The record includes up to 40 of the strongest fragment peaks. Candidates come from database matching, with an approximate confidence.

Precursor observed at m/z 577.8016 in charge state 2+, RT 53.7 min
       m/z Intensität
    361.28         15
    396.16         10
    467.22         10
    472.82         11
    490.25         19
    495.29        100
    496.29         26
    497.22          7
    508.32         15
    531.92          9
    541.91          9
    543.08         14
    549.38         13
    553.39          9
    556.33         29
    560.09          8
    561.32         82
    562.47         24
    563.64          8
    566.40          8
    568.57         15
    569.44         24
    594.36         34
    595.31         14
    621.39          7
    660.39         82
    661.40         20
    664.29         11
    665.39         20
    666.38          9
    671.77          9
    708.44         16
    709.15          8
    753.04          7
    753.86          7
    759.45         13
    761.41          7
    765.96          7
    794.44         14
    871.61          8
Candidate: (-17.03)-QVANVVAEDAR, 99%
Modified residues: cyclisation to pyroglutamate on the N-terminus | Elemental formula: C48H79N15O18 | Monoisotopic mass: 1153.5728 Da | Explained intensity: 66% | Bonds covered: 6 of 10 | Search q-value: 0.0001 | Order not shown by the fragments: Q1-V2, A3-N4, D9-R11
Ions assigned: 361.28 [y3] | 396.16 [b4] | 472.82 [y9++] | 490.25 [y4] | 495.29 [b5] | 496.29 [b5 iso1] | 561.32 [y5] | 562.47 [y5 iso1] | 566.40 [a6] | 594.36 [b6] | 595.31 [b6 iso1] | 660.39 [y6] | 661.40 [y6 iso1] | 665.39 [b7] | 666.38 [b7 iso1] | 759.45 [y7] | 794.44 [b8]

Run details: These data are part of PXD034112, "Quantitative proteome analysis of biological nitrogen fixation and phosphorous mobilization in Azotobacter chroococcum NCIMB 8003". Recorded for this sample: organism: Azotobacter chroococcum; strain: NCIMB 8003; material: cells. Digestion of the proteins employed trypsin. Spectra were acquired by CID fragmentation; the instrument was Orbitrap Fusion. Fragments were measured at unit resolution, so match them within 0.5 m/z.